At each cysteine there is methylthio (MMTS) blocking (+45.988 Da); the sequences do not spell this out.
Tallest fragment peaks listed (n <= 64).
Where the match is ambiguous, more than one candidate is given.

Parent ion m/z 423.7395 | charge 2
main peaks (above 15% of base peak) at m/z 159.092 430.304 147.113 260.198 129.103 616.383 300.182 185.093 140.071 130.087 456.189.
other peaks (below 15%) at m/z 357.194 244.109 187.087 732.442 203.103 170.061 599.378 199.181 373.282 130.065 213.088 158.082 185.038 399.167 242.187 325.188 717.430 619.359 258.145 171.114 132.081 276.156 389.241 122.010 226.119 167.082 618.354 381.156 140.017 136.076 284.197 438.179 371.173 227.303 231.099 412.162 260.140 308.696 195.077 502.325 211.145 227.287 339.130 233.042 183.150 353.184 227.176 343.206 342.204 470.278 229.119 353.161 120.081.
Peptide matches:
1. ETWGLLK, 99%
Modifications: none
Formula: C40H63N9O11
Monoisotopic mass: 845.4647 Da
Error: -0.3 ppm
Intensity explained: 69%
Backbone bonds with an ion: 6 of 6
Observed mass: 845.464 Da
Ion assignments: 129.103 -> y1-H2O, 130.087 -> y1-NH3, 147.113 -> y1, 159.092 -> imm(W), 171.114 -> int(GL), 199.181 -> int(LL-CO), 203.103 -> a2, 213.088 -> b2-H2O, 227.176 -> int(LL), 231.099 -> b2, 242.187 -> y2-H2O, 244.109 -> int(WG), 260.198 -> y2, 284.197 -> int(GLL), 300.182 -> y5-NH3++, 308.696 -> y5++, 357.194 -> int(WGL), 373.282 -> y3, 399.167 -> b3-H2O, 430.304 -> y4, 456.189 -> b4-H2O, 470.278 -> int(WGLL), 616.383 -> y5, 717.430 -> y6

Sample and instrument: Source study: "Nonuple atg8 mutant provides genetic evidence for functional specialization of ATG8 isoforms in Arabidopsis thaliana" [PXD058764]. organism=Arabidopsis thaliana. Sample conditions: strain: Col-0; material: seedlings, 7-day-old; extract: streptavidin pull-down of biotinylated proteins, on-bead trypsin digest. The sample was digested using trypsin. Run on Orbitrap Exploris 480, fragmented with HCD.